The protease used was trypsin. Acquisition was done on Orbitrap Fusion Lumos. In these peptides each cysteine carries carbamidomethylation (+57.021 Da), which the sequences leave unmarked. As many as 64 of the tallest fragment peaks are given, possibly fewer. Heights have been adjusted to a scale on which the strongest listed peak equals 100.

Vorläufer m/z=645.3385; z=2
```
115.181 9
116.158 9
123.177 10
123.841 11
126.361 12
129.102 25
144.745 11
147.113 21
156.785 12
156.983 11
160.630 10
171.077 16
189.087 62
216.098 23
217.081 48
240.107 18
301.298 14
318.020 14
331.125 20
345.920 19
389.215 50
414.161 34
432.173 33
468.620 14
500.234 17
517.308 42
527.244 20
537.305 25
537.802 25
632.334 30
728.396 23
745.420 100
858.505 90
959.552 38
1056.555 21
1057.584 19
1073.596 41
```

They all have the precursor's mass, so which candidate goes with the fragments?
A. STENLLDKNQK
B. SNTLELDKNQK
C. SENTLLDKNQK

SENTLLDKNQK, labeled C. b and y ions matched in the spectrum: 8 for A, 5 for B and 12 for C.

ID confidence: 99%
Annotation:
* 129.102 = y1-H2O
* 147.113 = y1
* 189.087 = a2
* 216.098 = internal-NT
* 217.081 = b2
* 331.125 = b3
* 389.215 = y3
* 414.161 = b4-H2O
* 432.173 = b4
* 517.308 = y4
* 527.244 = b5-H2O
* 537.305 = y9^2+
* 537.802 = y9^2+ isotope
* 632.334 = y5
* 728.396 = y6-NH3
* 745.420 = y6
* 858.505 = y7
* 959.552 = y8
* 1073.596 = y9